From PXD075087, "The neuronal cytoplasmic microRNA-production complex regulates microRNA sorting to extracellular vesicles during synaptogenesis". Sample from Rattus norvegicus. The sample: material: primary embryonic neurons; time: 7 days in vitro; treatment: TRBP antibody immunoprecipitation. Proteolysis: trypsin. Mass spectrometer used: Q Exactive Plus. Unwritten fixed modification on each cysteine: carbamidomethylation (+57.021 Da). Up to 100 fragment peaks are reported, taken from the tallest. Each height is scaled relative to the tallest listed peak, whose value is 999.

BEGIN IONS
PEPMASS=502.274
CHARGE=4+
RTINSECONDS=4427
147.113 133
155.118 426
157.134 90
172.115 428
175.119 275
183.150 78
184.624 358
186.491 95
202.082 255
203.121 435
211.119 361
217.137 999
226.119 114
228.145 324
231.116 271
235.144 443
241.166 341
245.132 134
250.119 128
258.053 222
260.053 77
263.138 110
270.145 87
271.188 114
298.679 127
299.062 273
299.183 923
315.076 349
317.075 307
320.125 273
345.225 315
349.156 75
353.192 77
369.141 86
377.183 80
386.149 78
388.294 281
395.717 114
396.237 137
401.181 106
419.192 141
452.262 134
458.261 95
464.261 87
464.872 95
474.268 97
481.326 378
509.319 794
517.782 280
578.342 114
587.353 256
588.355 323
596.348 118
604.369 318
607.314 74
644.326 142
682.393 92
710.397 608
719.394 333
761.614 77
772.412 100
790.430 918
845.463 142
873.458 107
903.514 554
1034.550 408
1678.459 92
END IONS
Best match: ARAPISNYVMLADTDKIK - 0.99
Chemical formula: C88H148N24O27S
Theoretical neutral mass: 2005.0666 Da
Cleavages seen: 14 of 17
Protein match: Endoribonuclease Dicer (Dicer1, A6JER2)
Species: Rattus norvegicus
Neutral mass: 2005.067 Da
Annotation:
m/z 147.113: y1
m/z 202.082: SN internal
m/z 203.121: VM-CO internal
m/z 211.119: b2-NH3
m/z 217.137: ML-CO internal
m/z 228.145: b2
m/z 231.116: VM internal
m/z 235.144: YV-CO internal
m/z 245.132: ML internal
m/z 263.138: YV internal
m/z 271.188: a3
m/z 298.679: b6++
m/z 299.183: b3
m/z 377.183: NYV internal
m/z 388.294: y3
m/z 395.717: y7++
m/z 396.237: b4
m/z 452.262: y8++
m/z 458.261: TDKI internal
m/z 481.326: a5
m/z 509.319: b5
m/z 517.782: y9++
m/z 578.342: b6-H2O
m/z 596.348: b6
m/z 604.369: y5
m/z 710.397: b7
m/z 719.394: y6
m/z 772.412: y7-H2O
m/z 790.430: y7
m/z 845.463: a8
m/z 873.458: b8
m/z 903.514: y8
m/z 1034.550: y9